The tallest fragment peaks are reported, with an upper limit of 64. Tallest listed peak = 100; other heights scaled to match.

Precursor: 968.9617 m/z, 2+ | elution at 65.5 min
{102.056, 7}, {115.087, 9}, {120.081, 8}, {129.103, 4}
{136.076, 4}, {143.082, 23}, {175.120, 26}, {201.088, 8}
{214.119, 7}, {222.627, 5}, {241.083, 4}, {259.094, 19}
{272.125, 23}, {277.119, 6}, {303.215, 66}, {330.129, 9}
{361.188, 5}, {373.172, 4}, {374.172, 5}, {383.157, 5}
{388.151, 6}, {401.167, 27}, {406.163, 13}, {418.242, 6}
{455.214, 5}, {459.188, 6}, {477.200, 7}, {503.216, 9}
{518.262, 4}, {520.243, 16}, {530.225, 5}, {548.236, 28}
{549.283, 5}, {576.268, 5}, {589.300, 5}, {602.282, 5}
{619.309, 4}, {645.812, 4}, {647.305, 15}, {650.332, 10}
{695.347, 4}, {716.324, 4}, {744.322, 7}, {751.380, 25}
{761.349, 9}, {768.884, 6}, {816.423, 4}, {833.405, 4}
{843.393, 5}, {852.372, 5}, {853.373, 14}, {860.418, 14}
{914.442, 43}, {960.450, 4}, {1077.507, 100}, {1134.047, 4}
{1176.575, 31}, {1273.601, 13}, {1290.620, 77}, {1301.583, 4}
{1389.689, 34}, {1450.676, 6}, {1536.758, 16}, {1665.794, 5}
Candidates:
1. AAEEFVNVYYTTMDKR (very high)
Elemental formula: C86H129N21O28S
Mass error: +2.7 ppm
Share of listed intensity explained: 89%
Peak assignments: 102.056 = Imm-E, 115.087 = a2, 120.081 = Imm-F, 136.076 = Imm-Y, 143.082 = b2, 175.120 = y1, 201.088 = int. AE, 214.119 = int. VN, 241.083 = int. EE-H2O, 259.094 = int. EE, 272.125 = b3, 277.119 = int. EF, 303.215 = y2, 330.129 = int. AEE, 361.188 = int. FVN, 373.172 = a4, 383.157 = b4-H2O, 388.151 = int. EEF-H2O, 401.167 = b4, 406.163 = int. EEF, 418.242 = y3, 477.200 = int. AEEF, 520.243 = a5, 530.225 = b5-H2O, 548.236 = b5, 549.283 = y4, 619.309 = a6, 645.812 = y10++, 647.305 = b6, 650.332 = y5, 695.347 = y11++, 744.322 = b7-NH3, 751.380 = y6, 761.349 = b7, 768.884 = y12++, 833.405 = y13++, 843.393 = b8-NH3, 860.418 = b8, 914.442 = y7, 960.450 = p-NH3++, 1077.507 = y8, 1176.575 = y9, 1273.601 = y10-NH3, 1290.620 = y10, 1389.689 = y11, 1536.758 = y12, 1665.794 = y13

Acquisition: The sample was taken from Homo sapiens. Peptides were generated by digestion with trypsin. Fragmentation by HCD.